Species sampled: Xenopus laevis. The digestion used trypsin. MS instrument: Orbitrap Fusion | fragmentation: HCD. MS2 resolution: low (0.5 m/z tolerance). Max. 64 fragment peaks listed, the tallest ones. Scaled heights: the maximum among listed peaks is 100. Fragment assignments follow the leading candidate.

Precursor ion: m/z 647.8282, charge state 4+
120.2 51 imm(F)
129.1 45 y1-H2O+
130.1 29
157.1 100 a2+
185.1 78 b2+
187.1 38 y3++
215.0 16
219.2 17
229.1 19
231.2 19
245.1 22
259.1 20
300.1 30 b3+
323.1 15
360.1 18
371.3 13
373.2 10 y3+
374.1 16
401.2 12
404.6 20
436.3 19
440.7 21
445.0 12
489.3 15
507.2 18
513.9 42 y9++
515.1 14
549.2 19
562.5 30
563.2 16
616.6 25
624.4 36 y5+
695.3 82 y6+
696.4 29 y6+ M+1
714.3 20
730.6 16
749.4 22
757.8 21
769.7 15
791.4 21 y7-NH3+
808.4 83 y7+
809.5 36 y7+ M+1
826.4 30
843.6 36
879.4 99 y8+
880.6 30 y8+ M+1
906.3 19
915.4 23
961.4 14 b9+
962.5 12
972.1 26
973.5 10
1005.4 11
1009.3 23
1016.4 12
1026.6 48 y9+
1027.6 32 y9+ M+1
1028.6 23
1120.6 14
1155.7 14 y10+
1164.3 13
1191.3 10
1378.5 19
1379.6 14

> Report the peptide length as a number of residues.
Residue count: 23.

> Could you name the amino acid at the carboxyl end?
Lysine (K).

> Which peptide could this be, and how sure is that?
1) LADVDKDGFLDDEEFALANHLIK (prob. 0.99)

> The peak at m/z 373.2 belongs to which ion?
mz=373.2; ion=y3+; description=the last 3 residues (LIK), charge 1+